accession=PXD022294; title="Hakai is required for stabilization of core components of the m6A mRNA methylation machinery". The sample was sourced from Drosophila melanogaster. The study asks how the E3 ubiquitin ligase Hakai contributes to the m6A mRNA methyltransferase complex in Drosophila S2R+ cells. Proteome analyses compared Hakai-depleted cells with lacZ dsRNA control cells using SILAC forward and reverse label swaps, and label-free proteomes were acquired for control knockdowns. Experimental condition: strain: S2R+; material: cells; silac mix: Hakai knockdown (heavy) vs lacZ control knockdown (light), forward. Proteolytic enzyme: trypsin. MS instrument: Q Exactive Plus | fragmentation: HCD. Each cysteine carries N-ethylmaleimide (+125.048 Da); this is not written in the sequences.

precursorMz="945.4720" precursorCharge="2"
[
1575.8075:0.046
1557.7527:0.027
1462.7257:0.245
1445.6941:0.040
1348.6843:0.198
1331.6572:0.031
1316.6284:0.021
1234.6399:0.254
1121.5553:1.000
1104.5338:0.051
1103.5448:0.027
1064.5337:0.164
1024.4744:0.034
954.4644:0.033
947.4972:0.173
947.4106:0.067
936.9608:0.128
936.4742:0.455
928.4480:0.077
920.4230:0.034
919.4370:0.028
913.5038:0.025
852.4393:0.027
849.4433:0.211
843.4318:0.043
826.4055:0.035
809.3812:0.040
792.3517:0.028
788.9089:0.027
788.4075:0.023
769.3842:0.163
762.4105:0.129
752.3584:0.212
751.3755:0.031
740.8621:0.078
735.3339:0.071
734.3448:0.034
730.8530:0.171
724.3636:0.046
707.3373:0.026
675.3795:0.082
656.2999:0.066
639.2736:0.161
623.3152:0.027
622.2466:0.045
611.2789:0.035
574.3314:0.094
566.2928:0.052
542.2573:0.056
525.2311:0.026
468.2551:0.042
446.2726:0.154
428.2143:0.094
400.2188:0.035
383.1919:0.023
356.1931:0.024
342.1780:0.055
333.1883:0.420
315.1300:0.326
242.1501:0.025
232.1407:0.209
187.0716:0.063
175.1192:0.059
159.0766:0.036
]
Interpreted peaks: 175.1192 y1, 232.1407 y2, 333.1883 y3, 446.2726 y4, 574.3314 y5, 675.3795 y6, 762.4105 y7, 849.4433 y8, 936.4742 y9, 1064.5337 y10, 1121.5553 y11, 1234.6399 y12, 1348.6843 y13, 1462.7257 y14, 1575.8075 y15, 788.4075 y15(2+), 852.4393 y16(2+), 187.0716 b2, 315.1300 b3, 428.2143 b4, 542.2573 b5, 656.2999 b6, 769.3842 b7, 826.4055 b8, 954.4644 b9, 1557.7527 b15, 1103.5448 y11-18, 1104.5338 y11-17, 1331.6572 y13-17, 1445.6941 y14-17, 843.4318 y16-18(2+), 525.2311 b5-17, 639.2736 b6-17, 751.3755 b7-18, 752.3584 b7-17, 809.3812 b8-17, 1024.4744 b10-17, 159.0766 a2, 400.2188 a4, 936.9608 precursor-17(2+), 242.1501 internal-QL, 342.1780 internal-LNN, 356.1931 internal-QLN, 788.9089 y15(2+) isotope
Assignment: GEQLNNLGQSSSTQITGR [very high, 99%]
Formula: C75H128N26O31
Precursor mass error: +2.9 ppm
Backbone bonds with an ion: 16 of 17
Order not fixed by the main ion series: G1-E2